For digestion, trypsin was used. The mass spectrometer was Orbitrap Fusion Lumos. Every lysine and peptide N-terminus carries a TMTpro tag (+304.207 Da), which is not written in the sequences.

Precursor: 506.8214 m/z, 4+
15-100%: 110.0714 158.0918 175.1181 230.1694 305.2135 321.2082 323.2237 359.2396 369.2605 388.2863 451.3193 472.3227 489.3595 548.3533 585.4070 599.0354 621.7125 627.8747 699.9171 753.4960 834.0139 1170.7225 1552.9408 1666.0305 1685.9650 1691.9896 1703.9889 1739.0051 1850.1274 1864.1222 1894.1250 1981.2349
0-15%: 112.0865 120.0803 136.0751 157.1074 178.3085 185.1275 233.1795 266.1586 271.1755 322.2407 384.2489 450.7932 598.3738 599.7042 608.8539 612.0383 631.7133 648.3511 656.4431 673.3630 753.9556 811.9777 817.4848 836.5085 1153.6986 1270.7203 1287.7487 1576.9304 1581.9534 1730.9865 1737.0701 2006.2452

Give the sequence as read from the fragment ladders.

The precursor is at m/z 506.8214, its charge is 4+, and its neutral mass is 2023.256 Da.

Beginning at water plus a proton (19.018), read the y ions from the C-terminus:
y1 175.1181: +156.1003 = R
y3 359.2396: +184.1215 = possibly A + L/I (order not shown)
y4 472.3227: +113.0831 = L/I
y5 585.4070: +113.0843 = L/I
y6 656.4431: +71.0361 = A
y7 753.4960: +97.0529 = P
y 1287.7487: +534.2527 = an unresolved gap
Between the last y ion and the whole peptide (MH+): 736.52 = K(+304.21) with the terminal +304.21

b fragments, read from the N-terminus, starting with one proton (1.007):
b 1170.7225: +1169.7152 = an unresolved gap
b 1552.9408: +382.2183 = an unresolved gap
b 1666.0305: +113.0897 = L/I
b 1737.0701: +71.0396 = A
Remaining mass between the last b ion and MH+ - H2O: 269.18 = possibly L/I + R (order not shown)

b 1170.7225 plus y 1287.7487 differs from the neutral mass plus two protons by 433.20 = an unresolved gap
b 1170.7225 plus y 753.4960 differs from the neutral mass plus two protons by 101.05 = T
b 1737.0701 plus y 175.1181 differs from the neutral mass plus two protons by 113.08 = L/I

From these steps alone: K<433.20>TPALLALR. Read L as L or I.

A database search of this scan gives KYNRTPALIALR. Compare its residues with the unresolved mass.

YNR accounts for the 433.20 gap (calc. 433.207).
Calculated mass 2023.255 Da; observed 2023.256 Da.

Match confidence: 99%
Fragment annotation: 112.0865 immonium R-NH3, 136.0751 immonium Y, 157.1074 y1-H2O, 158.0918 y1-NH3, 175.1181 y1, 271.1755 y2-NH3, 305.2135 whole tag, 359.2396 y3, 369.2605 b1++, 450.7932 b2++, 472.3227 y4, 585.4070 y5, 627.8747 b5-NH3++, 656.4431 y6, 753.4960 y7, 1153.6986 b4-NH3, 1170.7225 b4, 1270.7203 y11-NH3, 1287.7487 y11, 1552.9408 b8, 1666.0305 b9, 1737.0701 b10